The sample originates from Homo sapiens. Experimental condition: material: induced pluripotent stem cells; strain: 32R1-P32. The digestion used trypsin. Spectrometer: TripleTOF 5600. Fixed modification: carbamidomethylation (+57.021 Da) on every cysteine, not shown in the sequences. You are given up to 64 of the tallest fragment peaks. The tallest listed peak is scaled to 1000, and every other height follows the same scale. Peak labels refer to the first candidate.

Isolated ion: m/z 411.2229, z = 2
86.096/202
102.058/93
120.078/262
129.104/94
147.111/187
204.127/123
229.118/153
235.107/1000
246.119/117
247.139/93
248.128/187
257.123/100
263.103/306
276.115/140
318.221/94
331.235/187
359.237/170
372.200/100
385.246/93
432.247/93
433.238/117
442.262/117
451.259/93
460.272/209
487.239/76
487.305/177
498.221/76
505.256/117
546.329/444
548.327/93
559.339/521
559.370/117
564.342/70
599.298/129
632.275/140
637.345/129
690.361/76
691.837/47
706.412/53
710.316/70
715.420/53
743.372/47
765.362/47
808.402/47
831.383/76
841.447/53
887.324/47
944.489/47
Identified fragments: 147.111 y1 +K, 331.235 y3 +AL, 460.272 y4 +E, 559.339 y5 +V, 706.412 y6 +F, 263.103 b2 +DF, 442.262 y4-H2O, 235.107 a2, 229.118 internal VE, 86.096 immonium L/I, 120.078 immonium F
Rank 1: DFVEALK [confident]
Chemical formula: C38H60N8O12 | Calculated mass: 820.4331 Da | Source protein: Probable D-lactate dehydrogenase, mitochondrial (LDHD, Q86WU2) | Position in protein: 30-36 | Precursor neutral mass: 820.431 Da | Order taken from the database: A5-L6